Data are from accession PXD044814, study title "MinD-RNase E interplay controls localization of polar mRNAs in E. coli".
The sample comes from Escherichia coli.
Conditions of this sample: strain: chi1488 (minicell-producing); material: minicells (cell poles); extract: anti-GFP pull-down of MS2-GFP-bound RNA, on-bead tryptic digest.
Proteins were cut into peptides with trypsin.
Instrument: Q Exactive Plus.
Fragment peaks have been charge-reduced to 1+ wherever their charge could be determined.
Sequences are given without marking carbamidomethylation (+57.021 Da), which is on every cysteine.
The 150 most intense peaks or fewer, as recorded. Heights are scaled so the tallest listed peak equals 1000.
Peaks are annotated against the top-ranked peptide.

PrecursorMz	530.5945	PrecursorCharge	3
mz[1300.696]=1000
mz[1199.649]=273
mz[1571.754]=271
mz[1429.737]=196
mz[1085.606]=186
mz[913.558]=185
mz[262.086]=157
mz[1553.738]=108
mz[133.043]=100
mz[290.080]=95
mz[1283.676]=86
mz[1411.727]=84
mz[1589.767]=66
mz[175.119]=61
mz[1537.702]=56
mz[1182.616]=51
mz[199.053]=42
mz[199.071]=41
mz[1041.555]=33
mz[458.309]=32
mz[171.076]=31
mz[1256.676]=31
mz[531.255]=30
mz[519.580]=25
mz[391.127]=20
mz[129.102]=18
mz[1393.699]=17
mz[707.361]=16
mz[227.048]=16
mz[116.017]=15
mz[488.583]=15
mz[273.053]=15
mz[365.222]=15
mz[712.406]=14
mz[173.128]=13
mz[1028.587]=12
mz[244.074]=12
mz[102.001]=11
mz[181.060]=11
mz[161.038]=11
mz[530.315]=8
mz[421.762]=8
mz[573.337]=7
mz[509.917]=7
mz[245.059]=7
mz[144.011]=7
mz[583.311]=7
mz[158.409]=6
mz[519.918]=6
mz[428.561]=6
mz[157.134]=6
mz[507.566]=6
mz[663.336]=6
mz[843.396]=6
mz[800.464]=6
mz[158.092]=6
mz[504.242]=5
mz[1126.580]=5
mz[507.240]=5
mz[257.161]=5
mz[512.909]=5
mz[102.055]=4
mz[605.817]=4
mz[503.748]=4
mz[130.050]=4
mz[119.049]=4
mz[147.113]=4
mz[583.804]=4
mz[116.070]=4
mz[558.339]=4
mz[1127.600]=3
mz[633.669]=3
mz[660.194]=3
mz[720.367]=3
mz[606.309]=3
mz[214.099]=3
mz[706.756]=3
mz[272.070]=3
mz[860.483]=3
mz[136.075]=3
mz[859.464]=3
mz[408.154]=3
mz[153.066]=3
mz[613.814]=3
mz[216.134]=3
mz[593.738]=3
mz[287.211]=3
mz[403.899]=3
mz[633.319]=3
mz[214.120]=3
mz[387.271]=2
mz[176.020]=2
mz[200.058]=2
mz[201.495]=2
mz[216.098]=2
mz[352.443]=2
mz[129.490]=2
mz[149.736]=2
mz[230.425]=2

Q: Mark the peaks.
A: y1 +R 175.119; y3 +LV 387.271; y4 +A 458.309; y5 +D 573.337; y6 2+ +R 365.222; y7 2+ +I 421.762; y8 +A 913.558; y9 +D 1028.587; y10 +G 1085.606; y11 +N 1199.649; y12 +T 1300.696; y13 +E 1429.737; b2 +CE 290.080; b3 +T 391.127; y1-NH3 158.092; y2-NH3 257.161; y6-NH3 712.406; y11-NH3 1182.616; y12-NH3 1283.676; y13-H2O 1411.727; b2-H2O 272.070; b6-NH3 660.194; b11-NH3 2+ 593.738; a1 133.043; a2 262.086; precursor 1589.767; internal TN 216.098; imm(E) 102.055

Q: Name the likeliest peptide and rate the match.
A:
1. CETNGDAIRDALVR	secure

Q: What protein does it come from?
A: Malonyl CoA-acyl carrier protein transacylase (fabD, Q8X8I7), residues 236 to 249.

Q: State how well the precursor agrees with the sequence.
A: Computed m/z 530.5949, giving -0.7 ppm error.